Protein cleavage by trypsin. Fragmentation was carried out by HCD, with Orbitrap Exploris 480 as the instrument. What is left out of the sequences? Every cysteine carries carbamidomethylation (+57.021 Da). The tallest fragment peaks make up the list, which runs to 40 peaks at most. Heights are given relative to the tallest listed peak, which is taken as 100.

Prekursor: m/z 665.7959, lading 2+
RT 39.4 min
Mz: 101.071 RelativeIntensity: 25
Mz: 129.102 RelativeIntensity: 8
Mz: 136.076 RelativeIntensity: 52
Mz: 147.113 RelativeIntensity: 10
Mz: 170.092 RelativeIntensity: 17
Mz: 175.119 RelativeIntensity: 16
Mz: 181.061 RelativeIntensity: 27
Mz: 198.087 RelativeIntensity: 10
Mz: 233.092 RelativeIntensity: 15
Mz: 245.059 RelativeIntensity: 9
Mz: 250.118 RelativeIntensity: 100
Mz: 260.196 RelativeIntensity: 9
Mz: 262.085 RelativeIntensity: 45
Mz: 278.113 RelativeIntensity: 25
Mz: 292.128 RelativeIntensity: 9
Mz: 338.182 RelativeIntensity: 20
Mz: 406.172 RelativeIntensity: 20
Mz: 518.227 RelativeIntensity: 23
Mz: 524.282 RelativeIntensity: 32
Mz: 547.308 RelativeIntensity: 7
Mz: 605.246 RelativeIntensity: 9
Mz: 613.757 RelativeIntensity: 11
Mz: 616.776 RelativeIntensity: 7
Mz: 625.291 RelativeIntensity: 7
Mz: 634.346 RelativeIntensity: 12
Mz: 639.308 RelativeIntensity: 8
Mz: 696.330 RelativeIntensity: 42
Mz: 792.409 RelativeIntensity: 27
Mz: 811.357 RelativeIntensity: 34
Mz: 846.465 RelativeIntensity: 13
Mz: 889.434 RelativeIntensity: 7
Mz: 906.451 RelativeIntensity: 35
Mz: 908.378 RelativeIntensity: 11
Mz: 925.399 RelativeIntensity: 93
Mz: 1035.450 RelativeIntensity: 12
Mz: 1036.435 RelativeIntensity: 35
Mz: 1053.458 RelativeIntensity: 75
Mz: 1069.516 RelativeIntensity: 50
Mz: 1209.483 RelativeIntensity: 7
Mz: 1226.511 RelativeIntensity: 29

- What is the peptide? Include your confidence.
  NM[Oxidation]YNGTSGTELK
Conf.: fairly confident

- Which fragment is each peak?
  [(129.10, "y1-H2O"), (136.08, "immonium Y"), (147.11, "y1"), (198.09, "b2-CH4SO"), (245.06, "b2-NH3"), (260.20, "y2"), (262.09, "b2"), (547.31, "y5"), (634.35, "y6"), (792.41, "y8"), (906.45, "y9"), (1069.52, "y10")]
Likely co-fragmented peptide: NYQNDGDSVYR (2+, m/z 665.78): y1 175.12, b2 278.11, y2 338.18, b3 406.17, y4 524.28, y5 639.31, y6 696.33, y7 811.36, y8 925.40, y9 1053.46